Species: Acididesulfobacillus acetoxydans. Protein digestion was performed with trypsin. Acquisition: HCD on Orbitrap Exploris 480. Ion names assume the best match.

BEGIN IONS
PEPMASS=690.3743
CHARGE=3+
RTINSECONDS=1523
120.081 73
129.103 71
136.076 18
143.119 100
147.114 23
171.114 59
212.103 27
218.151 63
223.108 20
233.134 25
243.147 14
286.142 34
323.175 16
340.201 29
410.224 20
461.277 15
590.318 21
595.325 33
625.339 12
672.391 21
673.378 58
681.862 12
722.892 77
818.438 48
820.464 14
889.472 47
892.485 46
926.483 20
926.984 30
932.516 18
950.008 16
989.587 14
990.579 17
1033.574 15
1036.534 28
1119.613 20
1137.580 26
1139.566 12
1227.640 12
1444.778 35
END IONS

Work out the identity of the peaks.
120.081: imm. F
129.103: y1-H2O
143.119: a2
147.114: y1
171.114: b2
212.103: PN internal
218.151: y2
243.147: NK internal
286.142: b3
340.201: PNK internal
410.224: b8++
461.277: y4
590.318: y5
595.325: y16+++
625.339: b6
681.862: b13-H2O++
722.892: y13++
818.438: y7
889.472: y8
892.485: y16++
926.483: b17++
926.984: b17++ M+1
950.008: y17++
1033.574: b10
1036.534: y9
1137.580: y10
1444.778: y13

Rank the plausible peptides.
GLDPNKPPLTFAEVEKDAK
Confidence in the match: very strong, 99%
Not ruled out: none close